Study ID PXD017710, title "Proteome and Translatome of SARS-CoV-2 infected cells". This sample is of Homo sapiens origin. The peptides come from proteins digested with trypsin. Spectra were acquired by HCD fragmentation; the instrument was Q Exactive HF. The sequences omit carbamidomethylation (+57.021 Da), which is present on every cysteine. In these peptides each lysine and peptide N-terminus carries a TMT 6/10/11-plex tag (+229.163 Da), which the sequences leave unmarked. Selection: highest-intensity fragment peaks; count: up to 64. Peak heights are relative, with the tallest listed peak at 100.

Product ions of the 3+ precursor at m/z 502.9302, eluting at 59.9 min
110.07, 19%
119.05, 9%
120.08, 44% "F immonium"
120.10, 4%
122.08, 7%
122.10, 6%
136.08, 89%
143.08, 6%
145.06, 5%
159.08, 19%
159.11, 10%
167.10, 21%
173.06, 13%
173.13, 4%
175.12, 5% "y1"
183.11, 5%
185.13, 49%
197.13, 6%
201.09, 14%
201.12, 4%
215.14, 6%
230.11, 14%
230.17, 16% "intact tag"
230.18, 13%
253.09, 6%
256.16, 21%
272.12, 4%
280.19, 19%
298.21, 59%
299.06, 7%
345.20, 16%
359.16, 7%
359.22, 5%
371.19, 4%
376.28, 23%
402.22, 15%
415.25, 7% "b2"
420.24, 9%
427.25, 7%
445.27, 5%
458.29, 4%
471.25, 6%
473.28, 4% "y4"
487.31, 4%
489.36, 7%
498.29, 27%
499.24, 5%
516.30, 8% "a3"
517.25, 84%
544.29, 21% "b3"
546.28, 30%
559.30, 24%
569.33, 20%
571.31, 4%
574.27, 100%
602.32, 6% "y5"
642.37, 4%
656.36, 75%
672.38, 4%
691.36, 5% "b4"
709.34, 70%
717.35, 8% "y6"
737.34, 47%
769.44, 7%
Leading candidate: GQEFVDEIQGR (confidence 90%)
Calculated mass: 1505.7677 Da
Precursor mass error: +0.7 ppm
Share of listed intensity explained: 11%
Bond coverage: 7 of 10
Protein match: Baculoviral IAP repeat-containing protein 2 (BIRC2, Q13490)
Species: Homo sapiens
Precursor neutral mass: 1505.769 Da
Residues whose order the peaks leave open: G1-Q2, I8-G10